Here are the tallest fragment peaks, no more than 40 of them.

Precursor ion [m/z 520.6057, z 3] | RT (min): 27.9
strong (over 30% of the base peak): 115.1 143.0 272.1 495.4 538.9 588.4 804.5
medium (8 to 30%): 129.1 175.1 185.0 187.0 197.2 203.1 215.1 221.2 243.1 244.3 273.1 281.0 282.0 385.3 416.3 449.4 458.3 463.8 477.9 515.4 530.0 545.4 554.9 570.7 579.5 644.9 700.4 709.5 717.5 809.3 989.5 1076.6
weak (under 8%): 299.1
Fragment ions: [(115.1, "a2"), (143.0, "b2"), (175.1, "y1"), (272.1, "b3"), (385.3, "b4"), (416.3, "y3"), (495.4, "y9²⁺"), (530.0, "y10-H2O²⁺"), (538.9, "y10²⁺"), (545.4, "y4"), (579.5, "y11-H2O²⁺"), (588.4, "y11²⁺"), (644.9, "y12²⁺"), (700.4, "y6-NH3 or y13-H2O²⁺"), (709.5, "y13²⁺"), (717.5, "y6"), (804.5, "y7"), (989.5, "y9"), (1076.6, "y10")]
Best match: AAEIVSGQSGDELKR
Match confidence: 99%
Elemental formula: C64H110N20O25
Calculated monoisotopic mass: 1558.7951 Da
Matched intensity: 70%
Backbone bonds with an ion: 10 of 14
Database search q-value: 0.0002
Residues whose order the peaks leave open: G7-Q8, G10-D11, L13-K14

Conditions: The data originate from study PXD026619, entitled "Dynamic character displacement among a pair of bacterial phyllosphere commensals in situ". The study covers Rhizobium sp. Leaf68 and Sphingomonas sp. Leaf257. Digestion: trypsin. Instrument and fragmentation method: Orbitrap Fusion, HCD. Fragment m/z values are accurate only to about 0.5.